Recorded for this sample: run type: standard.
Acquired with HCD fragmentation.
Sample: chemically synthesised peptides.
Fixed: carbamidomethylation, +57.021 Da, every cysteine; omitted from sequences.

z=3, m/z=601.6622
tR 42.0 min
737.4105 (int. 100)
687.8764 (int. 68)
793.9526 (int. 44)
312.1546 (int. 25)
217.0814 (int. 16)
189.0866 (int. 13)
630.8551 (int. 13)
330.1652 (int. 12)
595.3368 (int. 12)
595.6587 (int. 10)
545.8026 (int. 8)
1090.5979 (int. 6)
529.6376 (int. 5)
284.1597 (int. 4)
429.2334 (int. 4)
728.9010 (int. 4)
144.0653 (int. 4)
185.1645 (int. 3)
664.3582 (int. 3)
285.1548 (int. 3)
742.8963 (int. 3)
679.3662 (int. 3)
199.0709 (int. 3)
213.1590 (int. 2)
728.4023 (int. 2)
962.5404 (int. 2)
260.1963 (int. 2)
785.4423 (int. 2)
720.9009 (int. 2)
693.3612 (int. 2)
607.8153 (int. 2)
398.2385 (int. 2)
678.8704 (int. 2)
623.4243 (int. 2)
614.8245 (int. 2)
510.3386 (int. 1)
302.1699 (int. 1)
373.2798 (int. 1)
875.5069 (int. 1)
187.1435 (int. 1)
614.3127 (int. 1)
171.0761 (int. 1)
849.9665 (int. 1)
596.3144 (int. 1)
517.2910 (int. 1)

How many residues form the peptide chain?
A total of 17 residues.

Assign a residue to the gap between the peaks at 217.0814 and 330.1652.
The residue matching the gap of 113.0838 is leucine or isoleucine (L/I), residue mass 113.0841.

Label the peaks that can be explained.
260.20 -> y2 +LK, 373.28 -> y3 +L, 187.14 -> y3²⁺, 510.34 -> y4 +H, 623.42 -> y5 +I, 875.51 -> y7 +HD, 962.54 -> y8 +S, 517.29 -> y9²⁺ +A, 1090.60 -> y10 +G, 545.80 -> y10²⁺, 595.34 -> y11²⁺ +V, 630.86 -> y12²⁺ +A, 687.88 -> y13²⁺ +N, 737.41 -> y14²⁺ +V, 793.95 -> y15²⁺ +I, 529.64 -> y15³⁺, 217.08 -> b2 +DT, 330.17 -> b3 +I, 429.23 -> b4 +V, 614.31 -> b6 +NA, 678.87 -> y13-H2O²⁺, 679.37 -> y13-NH3²⁺, 728.40 -> y14-H2O²⁺, 728.90 -> y14-NH3²⁺, 785.44 -> y15-NH3²⁺, 199.07 -> b2-H2O, 312.15 -> b3-H2O, 189.09 -> a2, 302.17 -> a3, 595.66 -> parent-H2O³⁺, 185.16 -> internal IV-CO, 213.16 -> internal IV, 285.15 -> internal VNA, 398.24 -> internal IVNA

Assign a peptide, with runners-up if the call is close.
DTIVNAVGASHDIHLLK, confident